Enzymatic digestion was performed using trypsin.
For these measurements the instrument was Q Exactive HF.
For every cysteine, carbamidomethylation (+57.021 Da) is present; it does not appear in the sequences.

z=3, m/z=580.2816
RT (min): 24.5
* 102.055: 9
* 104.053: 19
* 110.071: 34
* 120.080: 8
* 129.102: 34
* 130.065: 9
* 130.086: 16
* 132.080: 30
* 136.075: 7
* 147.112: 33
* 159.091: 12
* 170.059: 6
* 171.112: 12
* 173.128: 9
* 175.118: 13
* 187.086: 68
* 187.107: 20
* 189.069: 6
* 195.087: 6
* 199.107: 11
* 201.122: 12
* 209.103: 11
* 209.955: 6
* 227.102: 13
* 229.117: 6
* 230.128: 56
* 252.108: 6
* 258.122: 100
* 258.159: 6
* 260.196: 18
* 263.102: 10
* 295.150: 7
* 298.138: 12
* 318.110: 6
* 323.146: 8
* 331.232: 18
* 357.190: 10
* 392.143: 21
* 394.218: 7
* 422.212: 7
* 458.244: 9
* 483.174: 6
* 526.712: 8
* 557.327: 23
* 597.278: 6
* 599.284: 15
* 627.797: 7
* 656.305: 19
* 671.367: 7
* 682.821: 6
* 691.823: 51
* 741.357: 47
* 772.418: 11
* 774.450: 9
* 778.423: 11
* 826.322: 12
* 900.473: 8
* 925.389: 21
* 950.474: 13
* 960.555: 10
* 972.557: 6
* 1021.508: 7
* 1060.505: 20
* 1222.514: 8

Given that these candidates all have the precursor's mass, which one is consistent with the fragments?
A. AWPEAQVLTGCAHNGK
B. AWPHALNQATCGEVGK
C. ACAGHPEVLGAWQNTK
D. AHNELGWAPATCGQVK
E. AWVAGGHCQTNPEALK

E = AWVAGGHCQTNPEALK. Matched b and y ions per candidate: 3 for A, 3 for B, 1 for C, 3 for D and 15 for E.

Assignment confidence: 99%
Marked peaks:
m/z 102.055: imm E
m/z 110.071: imm H
m/z 129.102: y1-H2O
m/z 130.086: y1-NH3
m/z 147.112: y1
m/z 159.091: imm W
m/z 171.112: internal VA
m/z 195.087: internal GH
m/z 199.107: internal PE-CO
m/z 227.102: internal PE
m/z 230.128: a2
m/z 252.108: internal GGH
m/z 258.122: b2
m/z 260.196: y2
m/z 298.138: internal PEA
m/z 323.146: internal AGGH
m/z 331.232: y3
m/z 357.190: b3
m/z 483.174: internal GHCQ
m/z 557.327: y5
m/z 599.284: y10(2+)
m/z 627.797: y11(2+)
m/z 656.305: y12(2+)
m/z 671.367: y6
m/z 682.821: y13-H2O(2+)
m/z 691.823: y13(2+)
m/z 741.357: y14(2+)
m/z 772.418: y7
m/z 900.473: y8
m/z 1060.505: y9